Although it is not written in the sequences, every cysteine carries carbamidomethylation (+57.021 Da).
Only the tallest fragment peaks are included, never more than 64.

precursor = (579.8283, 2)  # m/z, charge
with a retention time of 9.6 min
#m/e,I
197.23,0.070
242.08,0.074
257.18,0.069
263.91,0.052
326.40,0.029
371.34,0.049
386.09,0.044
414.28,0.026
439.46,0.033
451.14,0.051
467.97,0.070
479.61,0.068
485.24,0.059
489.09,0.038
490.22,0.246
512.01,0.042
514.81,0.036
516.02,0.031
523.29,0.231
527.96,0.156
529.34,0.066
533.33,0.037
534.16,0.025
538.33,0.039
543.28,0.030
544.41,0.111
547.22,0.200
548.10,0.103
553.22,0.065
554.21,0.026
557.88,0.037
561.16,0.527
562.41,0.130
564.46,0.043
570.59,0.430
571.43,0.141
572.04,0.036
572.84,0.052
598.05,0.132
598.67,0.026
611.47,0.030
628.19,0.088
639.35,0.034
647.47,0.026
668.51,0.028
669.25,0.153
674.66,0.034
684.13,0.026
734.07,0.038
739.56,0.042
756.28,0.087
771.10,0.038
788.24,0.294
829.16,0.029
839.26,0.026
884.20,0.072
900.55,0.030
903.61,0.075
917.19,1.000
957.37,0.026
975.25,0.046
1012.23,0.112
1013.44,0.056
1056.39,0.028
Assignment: LKENIASQQK (almost certain)
Mods: none
Molecular formula: C49H87N15O17
Calculated mass: 1157.6404 Da
Precursor error: +1.4 ppm
Matched intensity: 57%
Bonds covered: 9 of 9
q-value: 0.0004
Protein match: DEAD-box ATP-dependent RNA helicase CshB (cshB, A0A2T5ILC8)
Residues: 417-426
Order taken from the database: none
Assigned peaks:
b2	242.08
b4-NH3	467.97
b4	485.24
y4	490.22
y9^2	523.29
y5-H2O	543.28
y5	561.16
precursor-H2O^2	570.59
b5	598.05
b6	669.25
b7	756.28
y7	788.24
b8	884.20
y8	917.19
b9	1012.23

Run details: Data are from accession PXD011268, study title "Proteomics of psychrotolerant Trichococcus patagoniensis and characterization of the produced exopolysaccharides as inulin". Sampled organism(s): Trichococcus patagoniensis. Conditions of this sample: strain: DSM 18806T; material: cells; treatment: growth at 0 °C; extract: French press lysate, in-gel tryptic digest; fraction: gel slice b. Proteins were cut into peptides with trypsin. Acquisition: CID on LTQ Orbitrap. Fragment tolerance: 0.5 m/z.